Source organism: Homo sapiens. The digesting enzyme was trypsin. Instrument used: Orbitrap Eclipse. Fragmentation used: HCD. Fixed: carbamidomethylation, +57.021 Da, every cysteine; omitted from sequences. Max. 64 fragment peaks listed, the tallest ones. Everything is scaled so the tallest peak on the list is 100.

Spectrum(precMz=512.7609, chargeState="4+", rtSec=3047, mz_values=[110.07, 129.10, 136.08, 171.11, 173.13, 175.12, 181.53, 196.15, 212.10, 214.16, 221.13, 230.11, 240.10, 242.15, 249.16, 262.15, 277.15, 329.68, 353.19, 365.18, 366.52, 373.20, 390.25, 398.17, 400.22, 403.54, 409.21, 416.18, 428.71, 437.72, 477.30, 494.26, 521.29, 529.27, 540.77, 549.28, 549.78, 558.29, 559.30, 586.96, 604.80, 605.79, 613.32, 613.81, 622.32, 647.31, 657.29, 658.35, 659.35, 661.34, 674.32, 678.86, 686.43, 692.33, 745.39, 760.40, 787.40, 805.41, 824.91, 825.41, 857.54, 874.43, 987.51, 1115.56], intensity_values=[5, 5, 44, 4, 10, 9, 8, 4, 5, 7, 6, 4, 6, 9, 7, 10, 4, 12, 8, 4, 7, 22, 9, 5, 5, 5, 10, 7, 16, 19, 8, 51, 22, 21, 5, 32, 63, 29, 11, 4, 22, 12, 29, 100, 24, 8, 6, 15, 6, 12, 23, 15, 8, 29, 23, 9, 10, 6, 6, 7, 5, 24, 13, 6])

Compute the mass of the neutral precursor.
Multiplying (m/z − 1.00728) by 4 gives a neutral mass of 2047.014 Da.

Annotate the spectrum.
175.12: y1 +R
262.15: y2 +S
390.25: y3 +K
521.29: y4 +M
658.35: y5 +H
329.68: y5(2+)
745.39: y6 +S
373.20: y6(2+)
874.43: y7 +E
437.72: y7(2+)
987.51: y8 +L
494.26: y8(2+)
1115.56: y9 +Q
558.29: y9(2+)
622.32: y10(2+) +Q
678.86: y11(2+) +L
760.40: y12(2+) +Y
824.91: y13(2+) +E
171.11: b2 +LG
400.22: b4 +TQ
529.27: b5 +E
692.33: b6 +Y
805.41: b7 +L
428.71: y7-H2O(2+)
549.28: y9-H2O(2+)
549.78: y9-NH3(2+)
613.32: y10-H2O(2+)
613.81: y10-NH3(2+)
674.32: b6-H2O
787.40: b7-H2O
212.10: int. TQ-H2O
214.16: int. LQ-CO
230.11: int. TQ
242.15: int. LQ
249.16: int. YL-CO
277.15: int. YL
416.18: int. GTQE
110.07: imm H
136.08: imm Y
825.41: y13(2+) isotope

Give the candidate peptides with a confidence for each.
LGTQEYLQQLESHMKSR
Reliability: 0.99

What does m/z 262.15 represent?
m/z 262.15 is labelled y2, which refers to the last 2 residues (SR), charge 1+.

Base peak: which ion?
Ion: y10-NH3(2+). m/z: 613.81. Corresponds to the last 10 residues (QQLESHMKSR), charge 2+ after loss of ammonia.